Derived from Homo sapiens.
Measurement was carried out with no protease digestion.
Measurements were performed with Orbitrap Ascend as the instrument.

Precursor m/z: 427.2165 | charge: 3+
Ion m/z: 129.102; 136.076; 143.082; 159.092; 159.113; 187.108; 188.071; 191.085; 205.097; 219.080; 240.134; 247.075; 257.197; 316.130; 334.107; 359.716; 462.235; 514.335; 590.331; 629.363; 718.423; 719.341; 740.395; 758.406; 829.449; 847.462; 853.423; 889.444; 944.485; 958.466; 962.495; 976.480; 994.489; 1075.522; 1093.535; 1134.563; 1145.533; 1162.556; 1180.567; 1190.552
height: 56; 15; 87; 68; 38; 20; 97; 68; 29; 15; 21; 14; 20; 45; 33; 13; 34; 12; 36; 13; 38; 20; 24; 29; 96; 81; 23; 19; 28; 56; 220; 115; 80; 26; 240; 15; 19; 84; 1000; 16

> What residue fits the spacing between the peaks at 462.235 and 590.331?
The spacing comes out at 128.096. That corresponds to lysine (K), residue mass 128.095.

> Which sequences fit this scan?
VSMDEKKKEW
Est. probability: 99%

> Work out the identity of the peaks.
ion	m/z
W immonium	159.092
a2	159.113
b2	187.108
internal SM-CO	191.085
y1	205.097
internal SM	219.080
internal MD	247.075
internal KK	257.197
y2-H2O	316.130
internal SMD	334.107
y5²⁺	359.716
y3	462.235
internal EKKK	514.335
y4	590.331
y5	718.423
y6-H2O	829.449
y6	847.462
y7-H2O	944.485
y7	962.495
y8-H2O	1075.522
y8	1093.535
y9-H2O	1162.556
y9	1180.567

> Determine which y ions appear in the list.
y1, y3, y4, y5, y6, y7, y8 and y9.

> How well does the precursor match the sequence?
The mass error is -0.1 ppm, as the calculated m/z is 427.2166.

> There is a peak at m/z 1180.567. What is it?
At m/z 1180.567: y9, corresponding to the last 9 residues (SMDEKKKEW), charge 1+.

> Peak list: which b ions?
b2.